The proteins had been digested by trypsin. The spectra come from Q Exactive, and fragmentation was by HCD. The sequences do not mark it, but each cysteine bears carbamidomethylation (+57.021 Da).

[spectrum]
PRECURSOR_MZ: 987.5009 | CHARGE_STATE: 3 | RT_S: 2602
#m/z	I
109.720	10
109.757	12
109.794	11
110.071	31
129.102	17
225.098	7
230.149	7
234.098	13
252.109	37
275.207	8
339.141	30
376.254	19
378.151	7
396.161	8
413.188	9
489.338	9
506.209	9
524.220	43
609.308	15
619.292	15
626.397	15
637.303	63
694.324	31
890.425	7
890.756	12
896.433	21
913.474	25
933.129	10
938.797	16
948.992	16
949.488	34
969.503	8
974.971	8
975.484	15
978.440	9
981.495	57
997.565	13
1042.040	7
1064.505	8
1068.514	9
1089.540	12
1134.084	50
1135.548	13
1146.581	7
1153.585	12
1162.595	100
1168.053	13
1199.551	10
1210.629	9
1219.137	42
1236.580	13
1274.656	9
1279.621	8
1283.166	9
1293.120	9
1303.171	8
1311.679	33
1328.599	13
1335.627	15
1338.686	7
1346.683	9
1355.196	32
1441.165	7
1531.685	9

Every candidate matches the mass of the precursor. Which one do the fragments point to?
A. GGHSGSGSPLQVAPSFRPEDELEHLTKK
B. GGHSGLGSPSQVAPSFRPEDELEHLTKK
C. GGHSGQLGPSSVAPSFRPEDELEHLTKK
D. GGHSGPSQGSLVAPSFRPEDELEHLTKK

The answer is C. Match counts for b and y ions: 19 for A, 19 for B, 26 for C and 19 for D.

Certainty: 0.99
Annotation:
- 110.071: H immonium
- 129.102: y1-H2O+
- 225.098: HS internal
- 230.149: TK internal
- 234.098: b3-H2O+
- 252.109: b3+
- 275.207: y2+
- 339.141: b4+
- 376.254: y3+
- 378.151: b5-H2O+
- 396.161: b5+
- 489.338: y4+
- 506.209: b6-H2O+
- 524.220: b6+
- 609.308: a7+
- 619.292: b7-H2O+
- 626.397: y5+
- 637.303: b7+
- 694.324: b8+
- 913.474: y15++
- 948.992: y16++
- 949.488: y26+++
- 981.495: precursor-H2O+++
- 997.565: y8+
- 1042.040: y18++
- 1064.505: b12+
- 1134.084: y20++
- 1135.548: b13+
- 1153.585: y21-H2O++
- 1162.595: y21++
- 1168.053: b23++
- 1210.629: y22-NH3++
- 1219.137: y22++
- 1236.580: b24++
- 1274.656: y23-NH3++
- 1283.166: y23++
- 1293.120: b25++
- 1303.171: y24-NH3++
- 1311.679: y24++
- 1338.686: y11+
- 1346.683: y25-NH3++
- 1355.196: y25++